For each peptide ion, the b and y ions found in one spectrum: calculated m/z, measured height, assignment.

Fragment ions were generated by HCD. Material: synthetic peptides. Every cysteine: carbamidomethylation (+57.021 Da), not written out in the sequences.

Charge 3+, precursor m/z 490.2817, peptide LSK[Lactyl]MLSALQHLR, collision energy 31
1068.598=14% y9
937.558=40% y8
824.474=55% y7
737.442=26% y6
678.377=10% y11++
666.405=37% y5
645.364=3% b5
634.861=5% y10++
553.320=76% y4
534.803=14% y9++
532.280=21% b4
469.283=23% y8++
458.762=10% b8++
425.262=65% y3
412.741=30% y7++
401.239=27% b3
333.706=16% y5++
288.203=26% y2
213.135=3% y3++
201.123=100% b2
175.119=85% y1

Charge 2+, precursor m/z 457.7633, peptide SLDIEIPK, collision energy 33
714.403=40% y6
599.376=10% y5
486.292=7% y4
357.250=10% y3
316.150=11% b3
244.166=100% y2
201.123=52% b2
147.113=12% y1

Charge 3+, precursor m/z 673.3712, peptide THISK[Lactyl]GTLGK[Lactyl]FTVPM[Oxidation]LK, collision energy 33
1167.637=9% b10
1108.607=9% y9
1051.586=4% y8
967.521=17% b9
910.499=13% b8
851.470=36% y7
797.415=19% b7
704.401=26% y6
696.367=11% b6
639.346=8% b5
603.353=13% y5
504.285=100% y4
439.230=4% b4
426.238=3% y7++
407.232=4% y3
399.211=4% b7++
352.198=15% b3
260.197=10% y2
239.114=22% b2
147.113=14% y1

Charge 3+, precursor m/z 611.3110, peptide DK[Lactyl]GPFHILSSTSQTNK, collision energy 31
1215.633=3% y11
1078.574=6% y10
965.490=38% y9
852.406=50% y8
843.410=9% b15++
765.374=16% y7
758.891=51% y14++
754.352=28% b6
735.865=10% b13++
730.381=4% y13++
681.854=14% y12++
671.836=12% b12++
628.320=5% b11++
617.293=19% b5
608.320=16% y11++
577.294=22% y5
490.764=5% b8++
434.222=21% b7++
377.680=14% b6++
373.172=29% b3
362.203=4% y3
316.150=74% b2
309.150=17% b5++
261.156=44% y2
147.113=100% y1

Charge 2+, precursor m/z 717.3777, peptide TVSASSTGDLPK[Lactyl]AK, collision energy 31
1332.701=1% y13
1287.643=1% b13
1233.632=50% y12
1146.600=17% y11
1075.563=38% y10
1016.490=2% b11
988.531=37% y9
919.437=3% b10
901.499=27% y8
800.451=40% y7
743.430=18% y6
644.325=1% b13++
628.403=36% y5
617.320=2% y12++
608.806=4% b12++
538.285=3% y10++
515.319=100% y4
451.253=5% y8++
446.225=4% b5
418.266=7% y3
359.193=8% b4
288.155=31% b3
218.150=12% y2
201.123=97% b2
147.113=19% y1

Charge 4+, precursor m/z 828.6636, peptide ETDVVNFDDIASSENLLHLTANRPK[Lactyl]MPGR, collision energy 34
1384.693=5% y24++
1327.671=9% y23++
1254.137=26% y22++
1196.624=12% y21++
1139.110=18% y20++
1082.568=100% y19++
1047.050=73% y18++
1003.534=35% y17++
1000.466=15% b18++
960.018=15% y16++
951.474=20% b25+++
895.496=19% y15++
838.475=10% y14++
836.427=8% y22+++
781.933=13% y13++
757.403=4% y6
725.391=29% y12++
722.048=12% y19+++
698.369=4% y18+++
656.861=13% y11++
600.319=4% y10++
549.795=4% y9++
457.255=4% y7++
445.193=17% b4
438.243=6% y11+++
346.124=25% b3
232.140=26% y2
175.119=15% y1

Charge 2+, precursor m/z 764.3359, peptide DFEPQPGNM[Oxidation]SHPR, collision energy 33
1265.569=1% y11
1256.500=1% b11
1136.527=28% y10
1039.474=5% y9
911.415=100% y8
814.362=5% y7
757.341=2% y6
643.298=2% y5
633.288=1% y11++
617.257=2% b5
568.767=20% y10++
520.241=1% y9++
496.263=5% y4
489.198=1% b4
456.211=40% y8++
409.231=4% y3
407.685=1% y7++
392.145=7% b3
379.174=1% y6++
272.172=22% y2
263.103=27% b2
175.119=7% y1

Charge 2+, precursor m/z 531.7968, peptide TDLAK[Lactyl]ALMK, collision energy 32
961.539=15% y8
916.481=2% b8
846.512=64% y7
785.440=1% b7
733.428=100% y6
672.356=2% b6
662.391=67% y5
481.273=2% y8++
462.274=46% y4
423.760=11% y7++
391.237=22% y3
367.217=12% y6++
336.682=1% b6++
330.166=38% b3
278.153=22% y2
217.082=82% b2
147.113=43% y1

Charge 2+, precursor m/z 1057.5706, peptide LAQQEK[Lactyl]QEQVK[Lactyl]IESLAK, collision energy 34
1673.896=39% y13
1544.853=38% y12
1344.737=35% y11
1254.632=10% b10
1216.678=62% y10
1087.636=34% y9
1027.505=11% b8
959.577=39% y8
898.463=14% b7
892.457=7% b14++
860.509=100% y7
770.404=20% b6
660.393=62% y6
570.288=21% b5
547.309=85% y5
441.246=22% b4
418.266=75% y4
331.234=18% y3
313.187=51% b3
218.150=59% y2
185.128=31% b2
147.113=32% y1

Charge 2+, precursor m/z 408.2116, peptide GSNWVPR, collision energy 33
671.362=23% y5
557.319=54% y4
544.251=1% b5
445.183=1% b4
371.240=61% y3
279.163=1% y4++
272.172=100% y2
259.104=4% b3
175.119=37% y1
145.061=11% b2

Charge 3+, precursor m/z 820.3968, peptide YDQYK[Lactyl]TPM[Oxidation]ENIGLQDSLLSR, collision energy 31
1689.848=7% y15
1344.712=4% y12
1215.669=2% y11
1143.036=4% b19++
1115.471=2% b8
1101.626=3% y10
988.542=100% y9
945.485=1% y16++
931.521=22% y8
885.406=12% b14++
871.383=15% b6
845.427=15% y15++
818.437=26% y7
794.904=17% y14++
770.336=13% b5
746.377=9% y13++
690.378=50% y6
679.782=4% b10++
575.351=16% y5
570.219=3% b4
488.319=12% y4
466.264=9% y8++
407.156=20% b3
375.235=14% y3
279.098=18% b2
262.151=35% y2
175.119=39% y1

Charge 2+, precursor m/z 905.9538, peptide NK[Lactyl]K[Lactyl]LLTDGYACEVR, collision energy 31
1636.789=1% b13
957.525=4% b7
854.383=2% y7
842.498=5% b6
818.898=1% b13++
769.364=2% b12++
741.451=1% b5
704.842=6% b11++
648.816=1% y11++
628.366=17% b4
563.261=1% y4
515.282=100% b3
403.230=5% y3
315.166=84% b2
274.187=14% y2
175.119=46% y1

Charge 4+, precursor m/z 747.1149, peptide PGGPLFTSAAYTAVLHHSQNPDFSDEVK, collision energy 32
1539.682=1% y13
1402.623=21% y12
1333.679=3% b14
1282.606=3% y23++
1265.564=34% y11
1248.601=9% b24++
1234.610=8% b13
1209.072=13% y22++
1178.532=3% y10
1163.573=4% b12
1115.032=19% y20++
1079.514=25% y19++
1062.526=21% b11
1050.474=33% y9
1043.995=83% y18++
1025.511=7% b20++
968.489=5% b19++
963.466=48% y27+++
962.463=88% y17++
944.459=1% y26+++
936.431=66% y8
925.452=6% y25+++
914.093=10% b26+++
911.940=61% y16++
904.460=1% b18++
899.462=77% b10
876.421=44% y15++
860.944=5% b17++
839.378=37% y7
828.425=28% b9
826.887=9% y14++
806.384=9% y22+++
792.414=5% b16++
770.345=48% y13++
757.388=19% b8
754.703=16% b22+++
743.691=4% y20+++
724.351=60% y6
720.012=5% y19+++
716.360=20% b21+++
701.815=21% y12++
696.332=5% y18+++
684.010=8% b20+++
670.356=23% b7
641.978=5% y17+++
608.295=7% y16+++
577.283=38% y5
569.308=95% b6
525.741=6% y9++
468.719=26% y8++
422.240=86% b5
375.224=30% y3
309.156=12% b4
246.181=38% y2
212.103=40% b3
155.081=56% b2
147.113=100% y1